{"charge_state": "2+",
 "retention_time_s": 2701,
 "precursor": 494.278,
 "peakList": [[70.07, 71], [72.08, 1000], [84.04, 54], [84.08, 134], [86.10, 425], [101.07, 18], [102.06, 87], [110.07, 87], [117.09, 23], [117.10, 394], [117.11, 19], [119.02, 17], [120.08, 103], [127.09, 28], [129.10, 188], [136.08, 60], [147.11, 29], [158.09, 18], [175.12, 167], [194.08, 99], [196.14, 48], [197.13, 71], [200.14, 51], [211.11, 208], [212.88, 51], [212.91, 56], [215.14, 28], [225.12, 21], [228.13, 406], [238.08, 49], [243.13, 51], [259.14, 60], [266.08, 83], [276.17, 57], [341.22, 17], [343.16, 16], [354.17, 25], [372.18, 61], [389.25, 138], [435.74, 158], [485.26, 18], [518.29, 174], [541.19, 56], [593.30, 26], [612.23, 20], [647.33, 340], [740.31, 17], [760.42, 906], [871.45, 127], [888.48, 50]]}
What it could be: {"VQLEELTR": "99%"}
Molecular formula: C42H74N12O15
Share of listed intensity explained: 74%
Backbone bonds with an ion: 7 of 7
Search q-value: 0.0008
Protein: Xaa-Pro dipeptidase (DPMN_175637, A0A9D4IG83)
Protein positions: 337-344
Organism: Dreissena polymorpha
Neutral mass: 986.541 Da
Identified fragments: imm V (72.08); y(6) (760.42); imm L/I (86.10); b(2) (228.13); y(5) (647.33); b(2)-NH3 (211.11); y(4) (518.29); y(1) (175.12); y(7)-H2O++ (435.74); y(3) (389.25); y(7)-NH3 (871.45); imm E (102.06); LT-H2O internal (197.13); LEE internal (372.18); y(2)-NH3 (259.14); y(2) (276.17); imm E-H2O (84.04); a(2) (200.14); LE internal (243.13); y(7) (888.48); LT internal (215.14); LEE-H2O internal (354.17); LE-H2O internal (225.12); y(1)-NH3 (158.09); LEEL internal (485.26); imm Q (101.07); b(3) (341.22)

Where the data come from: The biological source of the sample is Dreissena polymorpha. Proteins were subjected to digestion with trypsin. Instrument for these spectra: Q Exactive HF.